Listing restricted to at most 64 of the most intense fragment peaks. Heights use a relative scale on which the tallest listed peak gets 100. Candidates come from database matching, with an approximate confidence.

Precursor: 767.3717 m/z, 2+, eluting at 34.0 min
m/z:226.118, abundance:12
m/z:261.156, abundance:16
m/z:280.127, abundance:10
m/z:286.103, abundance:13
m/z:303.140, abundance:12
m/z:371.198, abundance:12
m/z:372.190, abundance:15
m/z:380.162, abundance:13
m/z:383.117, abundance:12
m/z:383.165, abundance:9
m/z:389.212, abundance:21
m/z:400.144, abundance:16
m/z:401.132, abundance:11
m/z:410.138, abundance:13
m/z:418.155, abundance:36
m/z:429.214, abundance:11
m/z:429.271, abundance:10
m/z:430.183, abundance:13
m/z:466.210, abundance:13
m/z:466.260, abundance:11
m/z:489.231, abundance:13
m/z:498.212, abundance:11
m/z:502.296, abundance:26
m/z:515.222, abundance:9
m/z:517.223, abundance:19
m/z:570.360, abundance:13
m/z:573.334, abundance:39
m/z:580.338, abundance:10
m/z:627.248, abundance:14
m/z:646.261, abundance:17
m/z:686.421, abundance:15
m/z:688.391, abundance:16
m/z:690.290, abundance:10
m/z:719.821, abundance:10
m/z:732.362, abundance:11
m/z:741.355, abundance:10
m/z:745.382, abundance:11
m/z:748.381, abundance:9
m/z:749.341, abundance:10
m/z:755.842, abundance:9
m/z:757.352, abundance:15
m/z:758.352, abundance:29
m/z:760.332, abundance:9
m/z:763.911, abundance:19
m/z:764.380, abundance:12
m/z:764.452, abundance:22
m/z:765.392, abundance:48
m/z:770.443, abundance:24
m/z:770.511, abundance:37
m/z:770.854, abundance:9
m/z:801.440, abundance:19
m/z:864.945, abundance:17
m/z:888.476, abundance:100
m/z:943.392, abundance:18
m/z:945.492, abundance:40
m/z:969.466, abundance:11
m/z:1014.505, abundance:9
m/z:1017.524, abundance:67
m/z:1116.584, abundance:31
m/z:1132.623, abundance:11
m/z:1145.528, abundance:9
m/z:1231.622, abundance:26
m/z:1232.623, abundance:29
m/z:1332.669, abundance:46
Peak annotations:
y2	261.156
b3-NH3	286.103
y3-NH3	372.190
y3	389.212
b4-H2O	400.144
b4-NH3	401.132
b4	418.155
a5	489.231
y4	502.296
b5	517.223
y5	573.334
b6	646.261
y6	686.421
y7	801.440
y8	888.476
b9-H2O	943.392
y9	1017.524
y10	1116.584
b11	1145.528
y11	1231.622
y11 13C	1232.623
y12	1332.669
Leading candidate: NSTDVESDIALQNK
Reliability: 0.99
Other possibilities: none close
Monoisotopic mass: 1532.7318 Da; Cleavages seen: 11 of 13; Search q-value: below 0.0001; Precursor neutral mass: 1532.729 Da

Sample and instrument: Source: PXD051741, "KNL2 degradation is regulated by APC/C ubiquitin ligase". The analysed material came from Arabidopsis thaliana. Sample conditions: extract: IgG bead affinity purification, in-gel tryptic digest. The peptides come from proteins digested with trypsin. Which instrument? maXis.